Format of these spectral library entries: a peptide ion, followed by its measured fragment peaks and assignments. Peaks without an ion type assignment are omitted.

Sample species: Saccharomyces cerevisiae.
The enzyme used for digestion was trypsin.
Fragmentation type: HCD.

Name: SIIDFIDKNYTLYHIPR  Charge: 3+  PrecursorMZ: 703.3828
'110.071' '15' (imm H) / '120.082' '51' (imm F) / '136.076' '39' (imm Y) / '173.129' '100' (a2) / '174.134' '11' (a2 M+1) / '175.120' '12' (y1) / '201.125' '41' (b2) / '272.173' '18' (y2) /
'385.257' '17' (y3) / '522.316' '20' (y4) / '685.377' '21' (y5) / '798.470' '24' (y6) / '899.531' '18' (y7) / '1176.628' '34' (y9)
Match confidence: 0.99

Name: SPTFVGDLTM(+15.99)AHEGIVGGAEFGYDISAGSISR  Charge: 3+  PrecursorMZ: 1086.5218
'120.082' '22' (imm F) / '157.098' '84' (a2) / '175.121' '17' (y1) / '185.091' '34' (b2) / '262.152' '16' (y2) / '268.132' '69' (b3-H2O) / '286.141' '45' (b3) / '346.180' '21' (int PTF) /
'387.205' '17' (y8-NH3²⁺) / '405.214' '40' (a4) / '415.200' '58' (b4-H2O) / '433.210' '79' (b4) / '504.285' '40' (a5) / '514.266' '32' (b5-H2O) / '519.295' '29' (y5) / '532.281' '54' (b5) /
'590.319' '31' (y6) / '677.364' '58' (y7) / '704.321' '15' (b7) / '730.318' '15' (b14²⁺) / '790.445' '59' (y8) / '905.472' '43' (y9) / '1068.537' '34' (y10) / '1125.554' '100' (y11) /
'1221.062' '22' (y24²⁺) / '1272.635' '48' (y12) / '1277.602' '22' (y25²⁺) / '1363.657' '71' (y27²⁺) / '1413.201' '41' (y28²⁺) / '1529.720' '20' (y15) / '1586.760' '75' (y16) / '1685.841' '29' (y17)
Match confidence: 0.99

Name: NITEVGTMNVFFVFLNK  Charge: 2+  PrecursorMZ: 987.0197
'102.056' '12' (imm E) / '104.054' '12' (imm M) / '120.081' '75' (imm F) / '129.103' '44' (y1-H2O) / '147.114' '28' (y1) / '200.140' '100' (a2) / '214.119' '20' (int NV) / '228.135' '50' (b2) /
'231.099' '32' (int TE) / '258.146' '15' (int VGT) / '261.159' '43' (y2) / '311.174' '34' (b3-H2O) / '329.184' '19' (b3) / '374.242' '11' (y3) / '394.215' '12' (int VFF) / '440.217' '30' (b4-H2O) /
'458.226' '27' (b4) / '521.311' '30' (y4) / '767.449' '14' (y6) / '914.523' '26' (y7) / '978.511' '14' (p-NH3²⁺) / '1416.750' '38' (y12)
Match confidence: 0.99